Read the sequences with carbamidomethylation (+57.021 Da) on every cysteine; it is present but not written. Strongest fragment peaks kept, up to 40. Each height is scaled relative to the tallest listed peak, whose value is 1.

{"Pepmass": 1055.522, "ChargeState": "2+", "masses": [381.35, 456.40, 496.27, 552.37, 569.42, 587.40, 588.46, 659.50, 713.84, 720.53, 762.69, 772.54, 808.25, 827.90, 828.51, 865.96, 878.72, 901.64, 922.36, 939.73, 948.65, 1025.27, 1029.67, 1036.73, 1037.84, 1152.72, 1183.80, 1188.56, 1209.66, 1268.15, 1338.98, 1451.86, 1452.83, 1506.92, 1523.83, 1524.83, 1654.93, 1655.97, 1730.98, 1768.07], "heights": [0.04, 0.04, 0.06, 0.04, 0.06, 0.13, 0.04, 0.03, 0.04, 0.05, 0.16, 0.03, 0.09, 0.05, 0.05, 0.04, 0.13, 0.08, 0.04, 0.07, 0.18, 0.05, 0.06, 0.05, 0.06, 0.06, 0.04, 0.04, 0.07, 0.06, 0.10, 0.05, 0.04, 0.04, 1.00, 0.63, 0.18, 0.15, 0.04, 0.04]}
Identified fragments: b4 456.40, b5-H2O 569.42, b5 587.40, b5 iso1 588.46, y12++ 713.84, y6 720.53, y13++ 762.69, y14++ 827.90, y16-H2O++ 939.73, y16++ 948.65, y9 1036.73, y10 1183.80, b10 1188.56, y13-NH3 1506.92, y13 1523.83, y13 iso1 1524.83, y14 1654.93, y14 iso1 1655.97, y15 1768.07
Proposed sequence: TLQIMPQDFNSDGFFITK(+8)
Posterior probability: 0.99
Formula: C90[13C]6H144N20[15N]2O29S; Calculated monoisotopic mass: 2109.0332 Da; Matched intensity: 71%; Cleavages seen: 9 of 17; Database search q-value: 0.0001; Protein match: 16S rRNA (cytosine(967)-C(5))-methyltransferase (NWMN_1127, A0A0H3KCD6); Measured neutral mass: 2109.029 Da

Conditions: The sample analysed here came from Staphylococcus aureus subsp. aureus str. Newman. Sample conditions: strain: Newman; material: cells; medium: chemically defined medium without methionine; treatment: methionine addition after methionine deprivation; dose: 10 mM methionine. Proteins were proteolysed with trypsin. The fragment scans are low resolution (about ±0.5 m/z).